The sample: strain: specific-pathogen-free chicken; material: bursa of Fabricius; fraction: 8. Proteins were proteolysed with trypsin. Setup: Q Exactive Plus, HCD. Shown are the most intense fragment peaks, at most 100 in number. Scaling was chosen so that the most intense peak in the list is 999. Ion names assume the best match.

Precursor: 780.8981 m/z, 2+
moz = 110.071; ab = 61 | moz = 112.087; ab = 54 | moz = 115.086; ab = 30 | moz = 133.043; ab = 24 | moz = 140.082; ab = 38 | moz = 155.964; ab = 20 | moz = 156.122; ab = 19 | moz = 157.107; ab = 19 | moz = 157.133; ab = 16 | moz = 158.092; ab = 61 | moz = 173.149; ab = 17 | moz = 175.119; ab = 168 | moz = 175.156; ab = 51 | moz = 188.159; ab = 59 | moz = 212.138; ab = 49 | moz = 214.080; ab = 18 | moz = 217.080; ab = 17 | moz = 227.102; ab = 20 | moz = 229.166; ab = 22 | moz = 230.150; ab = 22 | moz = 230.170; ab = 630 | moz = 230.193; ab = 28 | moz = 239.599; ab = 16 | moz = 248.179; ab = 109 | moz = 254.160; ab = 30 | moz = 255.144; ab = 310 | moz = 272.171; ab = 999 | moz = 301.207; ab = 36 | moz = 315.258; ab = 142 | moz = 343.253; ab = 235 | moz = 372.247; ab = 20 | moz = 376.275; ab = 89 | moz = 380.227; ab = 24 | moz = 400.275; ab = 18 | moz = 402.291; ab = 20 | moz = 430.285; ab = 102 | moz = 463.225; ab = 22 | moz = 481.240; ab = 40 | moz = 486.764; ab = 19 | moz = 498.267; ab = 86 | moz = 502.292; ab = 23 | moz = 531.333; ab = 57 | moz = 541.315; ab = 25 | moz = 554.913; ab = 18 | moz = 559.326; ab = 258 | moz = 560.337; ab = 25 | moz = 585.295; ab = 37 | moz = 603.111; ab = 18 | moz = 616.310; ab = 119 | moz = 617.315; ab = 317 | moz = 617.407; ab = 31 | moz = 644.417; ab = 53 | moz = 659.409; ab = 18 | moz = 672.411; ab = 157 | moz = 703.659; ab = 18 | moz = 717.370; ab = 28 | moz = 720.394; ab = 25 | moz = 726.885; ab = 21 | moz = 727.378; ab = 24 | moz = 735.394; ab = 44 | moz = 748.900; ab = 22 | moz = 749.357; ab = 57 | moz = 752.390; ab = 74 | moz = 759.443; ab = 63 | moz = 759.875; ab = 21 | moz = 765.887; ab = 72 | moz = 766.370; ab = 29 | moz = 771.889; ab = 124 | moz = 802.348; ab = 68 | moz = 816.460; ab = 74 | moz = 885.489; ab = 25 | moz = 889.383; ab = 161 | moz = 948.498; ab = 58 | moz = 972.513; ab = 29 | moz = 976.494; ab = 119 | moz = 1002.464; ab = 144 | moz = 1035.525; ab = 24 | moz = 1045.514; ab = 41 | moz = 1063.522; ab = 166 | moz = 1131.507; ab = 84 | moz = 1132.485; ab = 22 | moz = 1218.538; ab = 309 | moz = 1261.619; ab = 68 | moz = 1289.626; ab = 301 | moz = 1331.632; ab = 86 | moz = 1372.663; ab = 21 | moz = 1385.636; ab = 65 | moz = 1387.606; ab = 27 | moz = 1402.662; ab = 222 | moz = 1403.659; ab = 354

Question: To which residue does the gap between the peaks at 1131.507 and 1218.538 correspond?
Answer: Spacing 87.031 -> serine (S), residue mass 87.032.

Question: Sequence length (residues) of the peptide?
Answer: Peptide length = 12 residues.

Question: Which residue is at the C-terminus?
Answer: Arginine, i.e. R.

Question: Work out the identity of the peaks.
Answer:
| m/z | ion |
|---|---|
| 175.119 | y1 |
| 272.171 | y2 |
| 498.267 | y4 |
| 585.295 | y5 |
| 802.348 | y7 |
| 889.383 | y8 |
| 1002.464 | y9 |
| 1131.507 | y10 |
| 1218.538 | y11 |
| 343.253 | b1 |
| 430.285 | b2 |
| 559.326 | b3 |
| 672.411 | b4 |
| 759.443 | b5 |
| 816.460 | b6 |
| 976.494 | b7 |
| 1063.522 | b8 |
| 1289.626 | b10 |
| 157.107 | y1-H2O |
| 158.092 | y1-NH3 |
| 254.160 | y2-H2O |
| 255.144 | y2-NH3 |
| 481.240 | y4-NH3 |
| 541.315 | b3-H2O |
| 1045.514 | b8-H2O |
| 315.258 | a1 |
| 402.291 | a2 |
| 531.333 | a3 |
| 644.417 | a4 |
| 948.498 | a7 |
| 1035.525 | a8 |
| 1261.619 | a10 |
| 771.889 | precursor-H2O 2+ |
| 217.080 | int SE |
| 227.102 | int PE |
| 112.087 | imm(R-NH3) |
| 133.043 | imm(C(cam)) |
| 230.170 | tag ion |

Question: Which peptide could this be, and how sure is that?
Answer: [+229.1629]-LSEISGC[+57.0215]SPEPR (confidence 99%)

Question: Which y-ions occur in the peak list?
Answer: y1, y2, y4, y5, y7, y8, y9, y10 and y11.

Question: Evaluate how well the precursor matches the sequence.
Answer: The error is 0.0 ppm, given a calculated m/z of 780.8981.

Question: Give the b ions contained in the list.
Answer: b1, b2, b3, b4, b5, b6, b7, b8 and b10.

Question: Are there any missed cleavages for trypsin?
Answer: The peptide contains none.